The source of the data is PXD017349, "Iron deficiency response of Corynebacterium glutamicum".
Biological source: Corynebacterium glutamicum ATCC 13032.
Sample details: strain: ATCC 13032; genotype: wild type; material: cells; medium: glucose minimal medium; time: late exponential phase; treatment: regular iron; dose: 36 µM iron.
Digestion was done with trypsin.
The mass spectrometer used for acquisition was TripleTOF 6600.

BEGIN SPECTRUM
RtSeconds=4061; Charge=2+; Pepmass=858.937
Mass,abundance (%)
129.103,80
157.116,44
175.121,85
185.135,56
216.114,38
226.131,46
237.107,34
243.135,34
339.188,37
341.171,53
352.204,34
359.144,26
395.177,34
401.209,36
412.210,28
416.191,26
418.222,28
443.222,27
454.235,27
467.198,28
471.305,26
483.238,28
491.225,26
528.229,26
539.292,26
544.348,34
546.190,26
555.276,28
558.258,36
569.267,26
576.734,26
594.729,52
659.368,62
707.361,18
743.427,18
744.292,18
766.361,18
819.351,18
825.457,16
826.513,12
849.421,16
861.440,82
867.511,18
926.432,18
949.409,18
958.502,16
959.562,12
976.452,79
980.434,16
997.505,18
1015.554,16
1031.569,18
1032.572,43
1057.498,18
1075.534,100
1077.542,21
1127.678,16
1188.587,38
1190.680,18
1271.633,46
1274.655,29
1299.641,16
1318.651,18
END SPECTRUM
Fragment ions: y1 175.121, y5 659.368, y7 861.440, y8 976.452, y9 1075.534, y10 1188.587, y9-H2O 1057.498, y11-H2O 1299.641, b9-NH3 926.432
Call: ALNTELVDSDELIER - 0.90
Modified residues: none
Formula: C72H121N19O29
Observed mass: 1715.859 Da